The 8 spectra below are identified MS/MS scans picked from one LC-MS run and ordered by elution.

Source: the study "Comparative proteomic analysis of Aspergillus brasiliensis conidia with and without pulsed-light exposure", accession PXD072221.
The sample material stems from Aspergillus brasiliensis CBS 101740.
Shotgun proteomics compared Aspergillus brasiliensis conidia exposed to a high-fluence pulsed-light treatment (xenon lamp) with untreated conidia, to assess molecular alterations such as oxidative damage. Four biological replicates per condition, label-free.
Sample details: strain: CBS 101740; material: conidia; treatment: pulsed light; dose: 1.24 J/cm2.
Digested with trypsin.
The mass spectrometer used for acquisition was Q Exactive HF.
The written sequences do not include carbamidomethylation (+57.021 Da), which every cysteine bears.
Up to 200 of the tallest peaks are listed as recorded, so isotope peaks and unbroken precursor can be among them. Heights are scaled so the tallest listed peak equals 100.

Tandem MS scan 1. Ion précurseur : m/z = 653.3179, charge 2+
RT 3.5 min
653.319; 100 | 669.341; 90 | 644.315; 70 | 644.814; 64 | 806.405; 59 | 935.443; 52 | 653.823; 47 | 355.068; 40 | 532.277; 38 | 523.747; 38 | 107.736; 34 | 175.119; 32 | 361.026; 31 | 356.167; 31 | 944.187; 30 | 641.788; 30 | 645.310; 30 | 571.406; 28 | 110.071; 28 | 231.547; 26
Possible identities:
  ELQEHHNSVGR [99%]
Mass error: -0.7 ppm
Residues the ladder does not order: E1-Q3, N7-G10
Fragment matches:
precursor(2+)	653.32
y6	669.34
precursor-H2O(2+)	644.32
precursor-H2O(2+) iso1	644.81
y7	806.41
y8	935.44
precursor(2+) iso1	653.82
y5	532.28
y9-NH3(2+)	523.75
y1	175.12
precursor-H2O(2+) iso2	645.31
imm. H	110.07

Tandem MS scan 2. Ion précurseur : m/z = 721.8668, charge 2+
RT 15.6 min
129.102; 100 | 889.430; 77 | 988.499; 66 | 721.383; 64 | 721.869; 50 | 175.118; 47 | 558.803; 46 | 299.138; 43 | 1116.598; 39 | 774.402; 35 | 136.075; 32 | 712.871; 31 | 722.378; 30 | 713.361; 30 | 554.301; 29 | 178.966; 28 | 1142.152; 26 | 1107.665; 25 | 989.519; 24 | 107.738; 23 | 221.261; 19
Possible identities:
  YYKVDGDGKIER [90%]
Mass error: -0.8 ppm
Residues the ladder does not order: G6-E11
Fragment matches:
y8	889.43
y9	988.50
precursor(2+)	721.87
y1	175.12
y10(2+)	558.80
a2	299.14
y10	1116.60
y7	774.40
imm. Y	136.08
precursor-H2O(2+)	712.87
precursor-NH3(2+)	713.36
b4	554.30

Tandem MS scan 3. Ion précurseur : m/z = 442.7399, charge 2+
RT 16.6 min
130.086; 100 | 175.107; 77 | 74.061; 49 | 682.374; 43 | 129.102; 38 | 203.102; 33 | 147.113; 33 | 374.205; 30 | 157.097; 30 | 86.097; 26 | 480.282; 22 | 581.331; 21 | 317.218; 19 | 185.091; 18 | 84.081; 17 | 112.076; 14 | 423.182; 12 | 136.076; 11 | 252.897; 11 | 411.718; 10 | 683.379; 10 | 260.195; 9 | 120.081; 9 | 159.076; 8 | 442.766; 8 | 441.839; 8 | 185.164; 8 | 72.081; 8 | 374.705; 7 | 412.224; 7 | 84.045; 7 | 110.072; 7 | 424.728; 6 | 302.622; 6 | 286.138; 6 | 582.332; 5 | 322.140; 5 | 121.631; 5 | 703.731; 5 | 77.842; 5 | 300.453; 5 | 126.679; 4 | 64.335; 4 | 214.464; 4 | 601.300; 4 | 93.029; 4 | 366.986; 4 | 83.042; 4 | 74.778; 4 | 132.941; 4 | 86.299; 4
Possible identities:
  TTTTYGLK [99%]
Mass error: +0.2 ppm
Residues the ladder does not order: none
Fragment matches:
y1-NH3	130.09
a2	175.11
a1	74.06
y6	682.37
y1-H2O	129.10
b2	203.10
y1	147.11
imm. L/I	86.10
y4	480.28
y5	581.33
y3	317.22
b2-H2O	185.09
imm. K-NH3	84.08
imm. Y	136.08
y6 iso1	683.38
y2	260.20
b3-H2O	286.14
y5 iso1	582.33
internal TYG	322.14

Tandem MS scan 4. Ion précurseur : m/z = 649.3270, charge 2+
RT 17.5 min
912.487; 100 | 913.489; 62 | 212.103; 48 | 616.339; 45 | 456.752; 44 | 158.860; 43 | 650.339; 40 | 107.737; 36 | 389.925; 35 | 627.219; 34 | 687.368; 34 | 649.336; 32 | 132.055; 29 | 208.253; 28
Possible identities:
  NPSSPQAQELAR [90%]
Mass error: -2.1 ppm
Residues the ladder does not order: N1-P2, P5-Q6, Q8-R12
Fragment matches:
y8	912.49
y8 iso1	913.49
b2	212.10
y5	616.34
y8(2+)	456.75
y6	687.37

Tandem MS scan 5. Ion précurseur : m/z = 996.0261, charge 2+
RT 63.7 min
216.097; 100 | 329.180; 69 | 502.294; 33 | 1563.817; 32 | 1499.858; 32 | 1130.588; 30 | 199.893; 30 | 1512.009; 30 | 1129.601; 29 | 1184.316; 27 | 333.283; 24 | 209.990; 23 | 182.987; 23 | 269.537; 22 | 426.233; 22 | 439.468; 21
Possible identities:
  SQLVFGTEAETVQVAVGQK [90%]
Mass error: +0.3 ppm
Residues the ladder does not order: S1-Q2, F5-E8, A9-V14, A15-K19
Fragment matches:
b2	216.10
b3	329.18
y5	502.29
y15	1563.82
y11	1129.60

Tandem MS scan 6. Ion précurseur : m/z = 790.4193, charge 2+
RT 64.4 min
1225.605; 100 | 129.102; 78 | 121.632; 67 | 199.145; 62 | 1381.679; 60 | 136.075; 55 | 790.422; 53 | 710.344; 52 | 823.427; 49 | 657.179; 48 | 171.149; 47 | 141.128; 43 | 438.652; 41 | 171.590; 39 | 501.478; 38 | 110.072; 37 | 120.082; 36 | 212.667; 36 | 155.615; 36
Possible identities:
  VVGVDSTVLDVTYGR [90%]
Mass error: -0.8 ppm
Residues the ladder does not order: G3-V4, D5-V8, D10-R15
Fragment matches:
y11	1225.61
b2	199.15
y13	1381.68
imm. Y	136.08
precursor(2+)	790.42
y6	710.34
y7	823.43
a2	171.15

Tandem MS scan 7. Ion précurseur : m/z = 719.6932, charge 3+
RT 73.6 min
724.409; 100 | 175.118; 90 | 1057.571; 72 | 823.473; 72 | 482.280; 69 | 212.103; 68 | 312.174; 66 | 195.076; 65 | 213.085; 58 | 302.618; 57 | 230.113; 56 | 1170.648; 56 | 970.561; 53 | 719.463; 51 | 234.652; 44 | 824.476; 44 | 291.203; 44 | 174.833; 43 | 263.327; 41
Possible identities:
  [Acetyl]-STQNSNAQNLSFVLEGIHR [90%]
Mass error: -1.5 ppm
Residues the ladder does not order: S1-N9, S11-F12, L14-E15, G16-I17
Fragment matches:
y6	724.41
y1	175.12
y9	1057.57
y7	823.47
y4	482.28
internal TQ-H2O	212.10
y2	312.17
b2-H2O	213.09
internal TQ	230.11
y10	1170.65
y7 iso1	824.48

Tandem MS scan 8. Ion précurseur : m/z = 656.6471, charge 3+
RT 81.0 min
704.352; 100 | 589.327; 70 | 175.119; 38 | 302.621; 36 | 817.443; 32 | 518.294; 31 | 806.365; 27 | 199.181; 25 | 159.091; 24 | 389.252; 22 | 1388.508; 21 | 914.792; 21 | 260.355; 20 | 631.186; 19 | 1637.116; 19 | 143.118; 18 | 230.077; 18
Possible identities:
  FPGFDIESEELDAETLR [90%]
Mass error: +1.8 ppm
Residues the ladder does not order: F1-E7, S8-E10, T15-L16
Fragment matches:
y6	704.35
y5	589.33
y1	175.12
y7	817.44
y4	518.29
b7	806.37
y3	389.25